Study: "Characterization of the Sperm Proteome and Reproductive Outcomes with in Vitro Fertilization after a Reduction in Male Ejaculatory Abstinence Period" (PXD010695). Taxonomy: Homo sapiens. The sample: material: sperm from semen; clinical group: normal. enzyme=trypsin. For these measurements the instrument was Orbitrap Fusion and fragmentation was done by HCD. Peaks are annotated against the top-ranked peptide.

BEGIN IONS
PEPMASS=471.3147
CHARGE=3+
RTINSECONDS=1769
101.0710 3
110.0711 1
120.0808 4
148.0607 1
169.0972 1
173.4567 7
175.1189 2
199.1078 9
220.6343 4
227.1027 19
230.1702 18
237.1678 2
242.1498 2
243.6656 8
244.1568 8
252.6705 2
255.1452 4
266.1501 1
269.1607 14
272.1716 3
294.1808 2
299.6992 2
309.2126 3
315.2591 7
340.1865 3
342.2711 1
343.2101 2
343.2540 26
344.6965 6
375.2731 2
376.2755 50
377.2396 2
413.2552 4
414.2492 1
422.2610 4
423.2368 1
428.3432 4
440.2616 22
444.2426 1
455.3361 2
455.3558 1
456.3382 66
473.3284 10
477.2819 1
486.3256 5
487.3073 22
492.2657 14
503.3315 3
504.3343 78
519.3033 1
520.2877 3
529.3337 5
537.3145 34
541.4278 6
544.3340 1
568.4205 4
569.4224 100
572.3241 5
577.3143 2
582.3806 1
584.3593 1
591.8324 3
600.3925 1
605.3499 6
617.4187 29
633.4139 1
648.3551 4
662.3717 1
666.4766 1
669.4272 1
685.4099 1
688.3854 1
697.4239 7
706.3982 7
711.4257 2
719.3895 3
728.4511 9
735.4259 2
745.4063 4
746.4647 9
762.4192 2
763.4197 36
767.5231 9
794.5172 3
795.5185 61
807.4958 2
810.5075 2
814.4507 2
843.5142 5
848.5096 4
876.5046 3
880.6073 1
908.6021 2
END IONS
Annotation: 101.0710 [immonium Q] | 199.1078 [int. PE-CO] | 227.1027 [int. PE] | 230.1702 [tag ion] | 242.1498 [int. IQ] | 244.1568 [y2-NH3++] | 252.6705 [y2++] | 309.2126 [y3++] | 315.2591 [a1] | 340.1865 [int. IPE] | 343.2540 [b1] | 376.2755 [y1] | 413.2552 [y5-H2O++] | 422.2610 [y5++] | 428.3432 [a2] | 456.3382 [b2] | 486.3256 [y2-H2O] | 487.3073 [y2-NH3] | 504.3343 [y2] | 541.4278 [a3] | 569.4224 [b3] | 600.3925 [y3-NH3] | 617.4187 [y3] | 666.4766 [b4] | 728.4511 [y4-H2O] | 746.4647 [y4] | 767.5231 [a5] | 795.5185 [b5] | 843.5142 [y5] | 880.6073 [a6] | 908.6021 [b6]
Top hit: [TMT6plex]-IIIPEIQK[TMT6plex]
Reliability: very strong, 99%
Next best: n/a
Elemental formula: C61[13C]8H120N12[15N]2O16
Precursor mass error: +0.5 ppm
Bonds covered: 7 of 7
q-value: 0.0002
Protein: Exportin-2 (CSE1L, P55060)
Location: 825-832
Species: Homo sapiens
Observed mass: 1410.922 Da